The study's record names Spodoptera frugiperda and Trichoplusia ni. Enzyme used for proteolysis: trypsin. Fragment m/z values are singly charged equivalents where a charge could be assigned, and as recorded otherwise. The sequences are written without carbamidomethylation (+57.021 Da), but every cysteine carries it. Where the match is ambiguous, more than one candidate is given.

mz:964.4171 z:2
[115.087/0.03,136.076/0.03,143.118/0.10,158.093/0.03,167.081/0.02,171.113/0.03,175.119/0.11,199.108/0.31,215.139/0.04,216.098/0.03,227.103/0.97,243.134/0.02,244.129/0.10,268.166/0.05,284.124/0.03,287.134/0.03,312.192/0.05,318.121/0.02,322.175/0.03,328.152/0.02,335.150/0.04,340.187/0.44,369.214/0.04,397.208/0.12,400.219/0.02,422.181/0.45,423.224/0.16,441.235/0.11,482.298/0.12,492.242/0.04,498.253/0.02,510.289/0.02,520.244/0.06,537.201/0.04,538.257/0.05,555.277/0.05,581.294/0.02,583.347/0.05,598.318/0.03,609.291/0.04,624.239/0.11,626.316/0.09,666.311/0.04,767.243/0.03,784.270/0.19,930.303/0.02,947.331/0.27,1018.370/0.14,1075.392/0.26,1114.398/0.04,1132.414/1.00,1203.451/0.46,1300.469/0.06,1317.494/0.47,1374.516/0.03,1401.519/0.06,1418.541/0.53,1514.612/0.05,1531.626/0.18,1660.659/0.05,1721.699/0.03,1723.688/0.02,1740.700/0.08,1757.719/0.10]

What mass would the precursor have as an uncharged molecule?
Multiplying (m/z − 1.00728) by 2 gives a neutral mass of 1926.820 Da.

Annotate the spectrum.
* 1132.41 = y10
* 227.10 = internal PE
* 1418.54 = y13
* 1317.49 = y12
* 1203.45 = y11
* 422.18 = y3
* 340.19 = internal LPE
* 199.11 = internal PE-28
* 947.33 = y7
* 1075.39 = y9
* 784.27 = y6
* 1531.63 = y14
* 1018.37 = y8
* 397.21 = b4
* 482.30 = a5
* 175.12 = y1
* 441.24 = internal PELT
* 624.24 = y5
* 1757.72 = y16
* 143.12 = a2
* 626.32 = internal PELTNA
* 1740.70 = y16-17
* 1300.47 = y12-17
* 1401.52 = y13-17
* 555.28 = internal PELTN
* 1660.66 = y15
* 268.17 = b3
* 215.14 = internal LT
* 1114.40 = y10-18
* 335.15 = y2
* 369.21 = a4
* 767.24 = y6-17
* 216.10 = internal TN
* 136.08 = imm(Y)
* 287.13 = internal TNA
* 158.09 = y1-17
* 322.18 = internal LPE-18
* 171.11 = b2
* 400.22 = internal LTNA
* 510.29 = b5
* 318.12 = y2-17
* 930.30 = y7-17
* 243.13 = internal EL

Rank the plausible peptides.
GLPELTNAGGAYCSDSCR - near certain